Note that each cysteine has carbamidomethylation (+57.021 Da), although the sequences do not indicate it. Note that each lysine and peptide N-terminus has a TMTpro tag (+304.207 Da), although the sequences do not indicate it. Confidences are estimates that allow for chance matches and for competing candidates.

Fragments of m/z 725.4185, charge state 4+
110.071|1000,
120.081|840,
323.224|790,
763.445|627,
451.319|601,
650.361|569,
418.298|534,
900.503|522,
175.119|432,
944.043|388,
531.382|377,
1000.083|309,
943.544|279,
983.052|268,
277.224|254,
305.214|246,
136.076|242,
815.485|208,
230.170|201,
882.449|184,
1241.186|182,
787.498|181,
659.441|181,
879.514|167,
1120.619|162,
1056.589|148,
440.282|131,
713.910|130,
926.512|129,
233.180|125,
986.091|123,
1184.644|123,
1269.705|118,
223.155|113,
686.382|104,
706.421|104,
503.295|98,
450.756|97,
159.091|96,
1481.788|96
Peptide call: LIQQFLTLRPDQQLHIFNTLR (99%)
Formula: C127[13C]7H217N35[15N]2O34
Theoretical neutral mass: 2897.6564 Da
Mass error: -4.0 ppm
Intensity explained: 72%
Bonds covered: 15 of 20
Precursor neutral mass: 2897.645 Da
Interpreted peaks:
ion	m/z
y1	175.119
y4	503.295
y5	650.361
y6	763.445
y7	900.503
y7^2	450.756
y10	1269.705
y12	1481.788
y15^2	926.512
y16^2	983.052
y17^2	1056.589
y18^2	1120.619
y19^2	1184.644
y20^2	1241.186
b1	418.298
b2	531.382
b3	659.441
b4	787.498
b11^2	815.485
b12^2	879.514
b13^2	943.544
b14^2	1000.083
imm. H	110.071
imm. F	120.081
tag ion	305.214
b13^2 13C	944.043

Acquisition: Source species: Homo sapiens. Peptides were produced with trypsin as the protease. Data were collected with HCD fragmentation on Orbitrap Exploris 480.